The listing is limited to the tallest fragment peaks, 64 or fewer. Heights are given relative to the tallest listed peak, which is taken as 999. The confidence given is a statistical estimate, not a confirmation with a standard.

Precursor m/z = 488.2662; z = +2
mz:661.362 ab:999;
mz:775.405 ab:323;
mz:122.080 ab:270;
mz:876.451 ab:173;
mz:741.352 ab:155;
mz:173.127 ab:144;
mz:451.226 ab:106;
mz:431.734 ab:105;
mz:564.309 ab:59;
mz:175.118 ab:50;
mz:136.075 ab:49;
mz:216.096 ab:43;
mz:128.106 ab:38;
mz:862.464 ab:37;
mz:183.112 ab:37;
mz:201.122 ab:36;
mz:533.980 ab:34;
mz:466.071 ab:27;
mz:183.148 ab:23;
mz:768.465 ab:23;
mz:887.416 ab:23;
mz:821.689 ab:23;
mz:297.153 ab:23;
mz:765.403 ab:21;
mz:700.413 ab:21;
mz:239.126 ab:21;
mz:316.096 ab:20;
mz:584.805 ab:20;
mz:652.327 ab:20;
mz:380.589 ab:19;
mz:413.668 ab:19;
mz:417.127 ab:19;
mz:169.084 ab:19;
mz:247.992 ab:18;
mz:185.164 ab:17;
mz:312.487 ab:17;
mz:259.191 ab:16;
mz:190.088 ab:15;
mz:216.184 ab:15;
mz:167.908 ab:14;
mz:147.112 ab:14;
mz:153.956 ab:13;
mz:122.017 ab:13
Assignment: VTNPLFER (prob. 99%)
PTMs: none
Elemental formula: C44H70N12O13
Calculated monoisotopic mass: 974.5185 Da
Error: -0.7 ppm
Cleavages seen: 6 of 7
Peak identities:
mz,ion
173.127,a2
175.118,y1
183.112,b2-H2O
201.122,b2
216.096,internal TN
297.153,b3-H2O
451.226,y3
564.309,y4
661.362,y5
775.405,y6
876.451,y7

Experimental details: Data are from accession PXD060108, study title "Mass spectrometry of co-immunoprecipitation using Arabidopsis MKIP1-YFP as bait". The sample comes from Arabidopsis thaliana. Sample conditions: strain: Col-0; extract: anti-YFP co-immunoprecipitate. The digestion used trypsin. Note that the instrument was Q Exactive. Peaks come from MaxQuant's processed lists, in which most multiply charged fragments are given as 1+.